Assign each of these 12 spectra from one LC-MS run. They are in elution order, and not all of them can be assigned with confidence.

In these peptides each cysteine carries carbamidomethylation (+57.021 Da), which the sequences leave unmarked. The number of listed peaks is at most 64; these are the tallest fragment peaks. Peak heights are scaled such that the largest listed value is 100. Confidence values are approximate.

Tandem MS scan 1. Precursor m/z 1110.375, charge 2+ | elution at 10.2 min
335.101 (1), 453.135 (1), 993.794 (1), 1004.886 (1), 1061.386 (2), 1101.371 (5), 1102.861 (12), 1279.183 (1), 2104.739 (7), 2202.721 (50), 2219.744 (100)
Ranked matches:
#1 QNGS[Phospho]NDSDRYS[Phospho]DNEEDSK, probability 0.10
#2 QNGSNDS[Phospho]DRYS[Phospho]DNEEDSK, probability 0.10
#3 QNGS[Phospho]NDS[Phospho]DRYSDNEEDSK, probability 0.10
#4 QNGSNDSDRY[Phospho]S[Phospho]DNEEDSK, probability 0.05
#5 none of these, probability 0.65
Too few site-determining ions to place the modification firmly.
Fragment assignments (top candidate): 993.794 is b16^2, 1061.386 is prec-H3PO4^2, 1101.371 is prec-H2O^2, 2219.744 is prec

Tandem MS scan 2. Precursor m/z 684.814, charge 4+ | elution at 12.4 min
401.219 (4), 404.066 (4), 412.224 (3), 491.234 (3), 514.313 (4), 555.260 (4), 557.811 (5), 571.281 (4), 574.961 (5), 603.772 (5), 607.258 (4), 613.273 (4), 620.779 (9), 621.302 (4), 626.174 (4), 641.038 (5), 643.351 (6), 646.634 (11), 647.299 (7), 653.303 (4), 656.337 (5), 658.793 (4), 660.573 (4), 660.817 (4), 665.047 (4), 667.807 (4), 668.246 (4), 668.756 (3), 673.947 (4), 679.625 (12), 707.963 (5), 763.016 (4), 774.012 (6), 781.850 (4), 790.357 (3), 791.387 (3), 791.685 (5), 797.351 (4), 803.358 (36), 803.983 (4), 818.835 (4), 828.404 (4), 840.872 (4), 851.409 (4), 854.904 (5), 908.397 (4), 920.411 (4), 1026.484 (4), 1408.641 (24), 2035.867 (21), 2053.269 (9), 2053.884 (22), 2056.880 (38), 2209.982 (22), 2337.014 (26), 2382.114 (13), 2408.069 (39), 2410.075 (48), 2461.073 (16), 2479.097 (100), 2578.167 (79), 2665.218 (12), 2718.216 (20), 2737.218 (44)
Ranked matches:
#1 ASVAAQQQEEARRS[Phospho]EDQEEGGRPK, probability 0.65
#2 AS[Phospho]VAAQQQEEARRSEDQEEGGRPK, probability 0.25
Too few site-determining ions to place the modification firmly.
Fragment assignments (top candidate): 514.313 is y5, 643.351 is y6, 656.337 is b7, 803.358 is y20^3, 2337.014 is b21, 2408.069 is y20, 2461.073 is y21-H2O, 2479.097 is y21, 2578.167 is y22, 2665.218 is y23

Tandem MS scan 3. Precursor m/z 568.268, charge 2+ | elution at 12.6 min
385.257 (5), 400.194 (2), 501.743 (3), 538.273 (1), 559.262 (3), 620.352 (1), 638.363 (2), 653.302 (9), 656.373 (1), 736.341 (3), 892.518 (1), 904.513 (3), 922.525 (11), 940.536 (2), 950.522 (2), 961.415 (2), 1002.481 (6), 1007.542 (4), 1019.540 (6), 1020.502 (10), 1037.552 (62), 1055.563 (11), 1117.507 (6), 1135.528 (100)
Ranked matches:
#1 DQRPSS[Phospho]PIR, probability 0.75
#2 DQRPS[Phospho]SPIR, probability 0.20
Too few site-determining ions to place the modification firmly.
Fragment assignments (top candidate): 385.257 is y3, 400.194 is b3, 559.262 is prec-H2O^2, 638.363 is y6-H3PO4, 653.302 is b6-H3PO4, 736.341 is y6, 922.525 is y8-H3PO4, 961.415 is b8, 1002.481 is y8-H2O, 1020.502 is y8, 1135.528 is prec

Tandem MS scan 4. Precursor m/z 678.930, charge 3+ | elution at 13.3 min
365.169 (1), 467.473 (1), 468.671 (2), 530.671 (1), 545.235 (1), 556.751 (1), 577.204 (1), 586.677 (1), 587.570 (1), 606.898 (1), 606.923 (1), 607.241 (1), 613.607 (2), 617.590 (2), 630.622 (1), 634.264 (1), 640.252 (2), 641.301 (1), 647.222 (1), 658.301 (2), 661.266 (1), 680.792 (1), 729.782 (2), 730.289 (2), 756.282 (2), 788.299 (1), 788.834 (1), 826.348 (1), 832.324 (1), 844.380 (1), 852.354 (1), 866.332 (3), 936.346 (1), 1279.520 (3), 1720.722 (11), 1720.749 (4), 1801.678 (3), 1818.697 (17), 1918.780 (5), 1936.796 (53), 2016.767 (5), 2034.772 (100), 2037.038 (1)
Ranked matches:
#1 SESGTDLREHS[Phospho]PSES[Phospho]EK, probability 0.55
#2 SESGTDLREHS[Phospho]PS[Phospho]ESEK, probability 0.35
Too few site-determining ions to place the modification firmly.
Fragment assignments (top candidate): 530.671 is y8^2, 556.751 is b10^2, 577.204 is b6, 586.677 is y9-NH3^2, 606.898 is y15^3, 640.252 is b11^2, 658.301 is y6-H3PO4, 680.792 is y11-H3PO4^2, 729.782 is y11^2, 730.289 is y11^2+i, 756.282 is y6, 788.299 is b14-NH3^2, 788.834 is y13-H3PO4^2, 866.332 is y14^2, 1720.722 is y15-H3PO4, 1801.678 is y15-NH3, 1818.697 is y15, 2034.772 is prec

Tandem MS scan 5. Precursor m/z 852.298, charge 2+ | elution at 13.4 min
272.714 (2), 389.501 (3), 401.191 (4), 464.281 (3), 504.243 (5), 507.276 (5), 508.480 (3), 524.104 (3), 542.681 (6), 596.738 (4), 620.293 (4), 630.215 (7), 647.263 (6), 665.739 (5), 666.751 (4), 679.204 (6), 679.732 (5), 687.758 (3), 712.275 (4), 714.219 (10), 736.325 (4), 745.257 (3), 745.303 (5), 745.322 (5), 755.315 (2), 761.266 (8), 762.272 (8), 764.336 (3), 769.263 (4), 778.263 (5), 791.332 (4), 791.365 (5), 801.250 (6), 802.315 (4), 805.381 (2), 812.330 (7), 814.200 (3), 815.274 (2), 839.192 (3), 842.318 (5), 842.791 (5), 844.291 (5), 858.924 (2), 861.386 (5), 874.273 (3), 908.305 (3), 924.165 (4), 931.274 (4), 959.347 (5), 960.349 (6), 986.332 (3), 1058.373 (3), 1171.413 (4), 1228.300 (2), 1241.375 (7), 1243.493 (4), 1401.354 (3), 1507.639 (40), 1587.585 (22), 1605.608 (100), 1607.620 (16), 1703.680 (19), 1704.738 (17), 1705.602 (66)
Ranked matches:
#1 LYADS[Phospho]DSGDDS[Phospho]DKR, probability 0.50
#2 LYADS[Phospho]DS[Phospho]GDDSDKR, probability 0.40
Too few site-determining ions to place the modification firmly.
Fragment assignments (top candidate): 630.215 is b5, 647.263 is b6-H3PO4, 714.219 is y12^2, 745.257 is b6, 791.332 is b8-H3PO4, 861.386 is y8-H3PO4, 959.347 is y8, 986.332 is b9-H2O, 1241.375 is y10, 1401.354 is b12

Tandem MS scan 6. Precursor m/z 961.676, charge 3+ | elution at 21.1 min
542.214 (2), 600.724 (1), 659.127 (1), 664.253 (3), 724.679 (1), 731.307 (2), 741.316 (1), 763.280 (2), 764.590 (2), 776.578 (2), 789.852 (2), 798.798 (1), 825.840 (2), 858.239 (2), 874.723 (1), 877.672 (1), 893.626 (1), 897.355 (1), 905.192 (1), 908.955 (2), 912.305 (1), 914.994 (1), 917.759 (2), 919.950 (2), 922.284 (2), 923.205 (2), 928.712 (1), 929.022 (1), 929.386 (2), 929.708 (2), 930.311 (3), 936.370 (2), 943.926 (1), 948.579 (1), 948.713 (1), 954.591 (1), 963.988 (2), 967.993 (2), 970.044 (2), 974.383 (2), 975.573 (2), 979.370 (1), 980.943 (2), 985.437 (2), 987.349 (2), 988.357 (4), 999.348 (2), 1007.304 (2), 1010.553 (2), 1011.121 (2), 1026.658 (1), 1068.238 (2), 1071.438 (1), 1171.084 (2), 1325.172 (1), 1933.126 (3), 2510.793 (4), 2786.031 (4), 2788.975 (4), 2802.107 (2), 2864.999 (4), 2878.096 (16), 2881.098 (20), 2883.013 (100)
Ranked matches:
#1 T[Phospho]CEERPAEDGSDEEDPDS[Phospho]MEAPTR, probability 0.30
#2 T[Phospho]CEERPAEDGSDEEDPDSMEAPT[Phospho]R, probability 0.15
#3 TCEERPAEDGS[Phospho]DEEDPDS[Phospho]MEAPTR, probability 0.10
#4 TCEERPAEDGS[Phospho]DEEDPDSMEAPT[Phospho]R, probability 0.05
#5 none of these, probability 0.40
Too few site-determining ions to place the modification firmly.
Fragment assignments (top candidate): 542.214 is y9^2, 664.253 is y11^2, 929.022 is prec-H3PO4^3, 985.437 is y9-H3PO4, 2510.793 is b21, 2883.013 is prec

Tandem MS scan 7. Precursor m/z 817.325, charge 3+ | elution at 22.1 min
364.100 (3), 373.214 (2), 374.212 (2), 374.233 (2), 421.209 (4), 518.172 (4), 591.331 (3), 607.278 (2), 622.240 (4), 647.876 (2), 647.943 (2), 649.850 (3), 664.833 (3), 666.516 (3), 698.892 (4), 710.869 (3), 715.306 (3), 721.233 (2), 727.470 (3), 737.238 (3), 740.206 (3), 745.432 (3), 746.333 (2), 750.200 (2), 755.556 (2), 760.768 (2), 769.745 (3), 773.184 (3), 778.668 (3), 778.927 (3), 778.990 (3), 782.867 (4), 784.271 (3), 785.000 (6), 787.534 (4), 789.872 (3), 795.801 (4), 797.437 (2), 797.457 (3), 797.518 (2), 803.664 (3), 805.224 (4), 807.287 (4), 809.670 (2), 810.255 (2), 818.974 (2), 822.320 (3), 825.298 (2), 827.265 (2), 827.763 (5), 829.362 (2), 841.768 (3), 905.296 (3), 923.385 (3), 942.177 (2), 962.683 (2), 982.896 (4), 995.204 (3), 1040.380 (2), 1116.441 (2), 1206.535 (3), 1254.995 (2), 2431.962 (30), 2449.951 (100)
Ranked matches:
#1 EGDSEKES[Phospho]EKS[Phospho]DGDPIVDPEK, probability 0.45
#2 EGDS[Phospho]EKESEKS[Phospho]DGDPIVDPEK, probability 0.10
#3 none of these, probability 0.45
Too few site-determining ions to place the modification firmly.
Fragment assignments (top candidate): 373.214 is y3, 518.172 is b5, 769.745 is b13^2, 797.437 is y7, 827.265 is b14^2, 2449.951 is prec

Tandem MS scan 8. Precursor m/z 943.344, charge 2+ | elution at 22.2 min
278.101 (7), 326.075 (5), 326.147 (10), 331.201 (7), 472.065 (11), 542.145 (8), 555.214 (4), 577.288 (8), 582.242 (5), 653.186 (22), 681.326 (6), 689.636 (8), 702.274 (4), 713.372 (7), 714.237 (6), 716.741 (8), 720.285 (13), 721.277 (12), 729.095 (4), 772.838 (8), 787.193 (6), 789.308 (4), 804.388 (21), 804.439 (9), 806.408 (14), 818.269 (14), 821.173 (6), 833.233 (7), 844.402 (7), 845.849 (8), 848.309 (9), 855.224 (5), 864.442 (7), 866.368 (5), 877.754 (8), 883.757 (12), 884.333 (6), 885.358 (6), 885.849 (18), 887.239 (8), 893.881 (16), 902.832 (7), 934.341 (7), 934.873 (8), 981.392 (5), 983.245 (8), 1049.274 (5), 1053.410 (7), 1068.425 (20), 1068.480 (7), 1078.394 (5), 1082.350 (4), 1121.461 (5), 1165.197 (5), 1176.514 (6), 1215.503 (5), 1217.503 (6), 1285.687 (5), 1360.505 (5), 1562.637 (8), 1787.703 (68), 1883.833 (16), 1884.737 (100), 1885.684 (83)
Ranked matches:
#1 S[Phospho]SADTEFSDECTTAER, probability 0.50
#2 SS[Phospho]ADTEFSDECTTAER, probability 0.30
#3 SSADT[Phospho]EFSDECTTAER, probability 0.10
Too few site-determining ions to place the modification firmly.
Fragment assignments (top candidate): 326.075 is b3, 542.145 is b5, 577.288 is y5, 653.186 is b6-H2O, 720.285 is b7-H3PO4, 818.269 is b7, 866.368 is y7, 934.341 is prec-H2O^2, 981.392 is y8, 1068.425 is y9, 1215.503 is y10, 1885.684 is prec

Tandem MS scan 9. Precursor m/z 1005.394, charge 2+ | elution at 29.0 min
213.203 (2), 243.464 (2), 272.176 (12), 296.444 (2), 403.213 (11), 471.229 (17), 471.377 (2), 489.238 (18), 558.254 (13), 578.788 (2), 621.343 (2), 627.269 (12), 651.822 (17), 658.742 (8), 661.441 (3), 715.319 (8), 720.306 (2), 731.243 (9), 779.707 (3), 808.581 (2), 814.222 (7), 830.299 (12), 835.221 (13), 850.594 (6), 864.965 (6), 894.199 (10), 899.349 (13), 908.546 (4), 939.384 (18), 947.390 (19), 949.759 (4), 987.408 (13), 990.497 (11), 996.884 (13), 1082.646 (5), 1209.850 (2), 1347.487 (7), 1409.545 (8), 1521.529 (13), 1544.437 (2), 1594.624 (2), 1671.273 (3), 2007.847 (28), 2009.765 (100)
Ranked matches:
#1 SLNSSSSS[Phospho]PPSS[Phospho]PTMMPR, probability 0.55
#2 SLNSSSSS[Phospho]PPSSPT[Phospho]MMPR, probability 0.15
#3 SLNSSSSS[Phospho]PPS[Phospho]SPTMMPR, probability 0.10
#4 none of these, probability 0.20
Too few site-determining ions to place the modification firmly.
Fragment assignments (top candidate): 272.176 is y2, 403.213 is y3, 471.229 is b5-H2O, 489.238 is b5, 558.254 is b6-H2O, 715.319 is y6-NH3, 830.299 is b8, 899.349 is y7, 996.884 is prec-NH3^2, 1347.487 is y11, 1521.529 is y13

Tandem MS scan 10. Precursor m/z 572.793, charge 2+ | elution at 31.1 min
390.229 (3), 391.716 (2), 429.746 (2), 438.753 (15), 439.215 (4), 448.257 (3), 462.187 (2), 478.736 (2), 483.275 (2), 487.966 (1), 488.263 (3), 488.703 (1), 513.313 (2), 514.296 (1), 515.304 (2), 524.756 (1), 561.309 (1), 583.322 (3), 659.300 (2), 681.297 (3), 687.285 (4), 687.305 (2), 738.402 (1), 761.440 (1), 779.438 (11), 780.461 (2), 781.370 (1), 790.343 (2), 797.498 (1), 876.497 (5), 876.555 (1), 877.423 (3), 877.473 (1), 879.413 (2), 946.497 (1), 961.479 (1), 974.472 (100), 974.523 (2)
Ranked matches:
#1 AVPPVS[Phospho]PELR, probability 0.90
Fragment assignments: 390.229 is y7-H3PO4^2, 438.753 is y8-H3PO4^2, 439.215 is y7^2, 478.736 is y8-H2O^2, 514.296 is y4, 583.322 is y5-H3PO4, 681.297 is y5, 779.438 is y7-H3PO4, 876.497 is y8-H3PO4, 877.423 is y7, 974.472 is y8

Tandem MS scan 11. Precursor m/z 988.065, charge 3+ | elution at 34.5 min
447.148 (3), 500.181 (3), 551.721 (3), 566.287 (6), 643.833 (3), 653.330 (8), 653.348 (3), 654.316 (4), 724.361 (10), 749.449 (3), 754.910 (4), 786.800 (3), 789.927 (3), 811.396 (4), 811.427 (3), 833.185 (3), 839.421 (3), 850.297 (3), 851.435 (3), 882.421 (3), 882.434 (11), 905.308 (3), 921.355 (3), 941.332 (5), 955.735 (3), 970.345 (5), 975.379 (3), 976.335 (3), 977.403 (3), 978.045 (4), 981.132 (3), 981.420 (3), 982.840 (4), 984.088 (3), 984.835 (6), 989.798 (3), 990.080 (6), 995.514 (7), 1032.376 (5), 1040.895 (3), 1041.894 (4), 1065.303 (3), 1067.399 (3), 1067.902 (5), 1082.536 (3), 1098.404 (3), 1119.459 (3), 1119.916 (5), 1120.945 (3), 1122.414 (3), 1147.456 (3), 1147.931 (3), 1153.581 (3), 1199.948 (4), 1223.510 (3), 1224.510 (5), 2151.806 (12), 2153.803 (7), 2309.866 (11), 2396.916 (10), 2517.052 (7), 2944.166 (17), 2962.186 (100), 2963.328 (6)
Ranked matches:
#1 DSQDAS[Phospho]AEQSDHDDEVASLASASGGFGTK, probability 0.50
#2 DSQDASAEQS[Phospho]DHDDEVASLASASGGFGTK, probability 0.35
#3 none of these, probability 0.15
Too few site-determining ions to place the modification firmly.
Fragment assignments (top candidate): 566.287 is y6, 653.330 is y7, 724.361 is y8, 811.396 is y9, 882.434 is y10, 905.308 is b16^2, 995.514 is y11, 1032.376 is b19-NH3^2, 1040.895 is b19^2, 1067.399 is b20-H2O^2, 1067.902 is b20-NH3^2, 1082.536 is y12, 1119.916 is b21^2, 1153.581 is y13, 1223.510 is y24^2, 2151.806 is b20, 2309.866 is b22, 2396.916 is b23, 2517.052 is y25, 2962.186 is prec

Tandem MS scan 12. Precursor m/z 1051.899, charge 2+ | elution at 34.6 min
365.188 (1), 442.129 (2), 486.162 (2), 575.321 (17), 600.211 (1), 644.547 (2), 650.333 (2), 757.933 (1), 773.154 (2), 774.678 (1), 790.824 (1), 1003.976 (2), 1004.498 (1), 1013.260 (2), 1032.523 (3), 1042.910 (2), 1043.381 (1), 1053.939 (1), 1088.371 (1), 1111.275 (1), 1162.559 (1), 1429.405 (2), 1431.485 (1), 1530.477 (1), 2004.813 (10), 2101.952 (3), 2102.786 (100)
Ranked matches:
#1 WDS[Phospho]DNDEENEDVPISMK, probability 0.90
Fragment assignments: 365.188 is y3, 486.162 is b4-H3PO4, 575.321 is y5, 600.211 is b5-H3PO4, 1032.523 is y9, 1042.910 is prec-H2O^2, 1043.381 is prec-NH3^2, 1429.405 is b11, 2102.786 is prec

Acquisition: Species sampled: Homo sapiens. Conditions of this sample: strain: HEK293T; material: cell lysate; extract: TiO2 phosphopeptide enrichment. Digested with trypsin.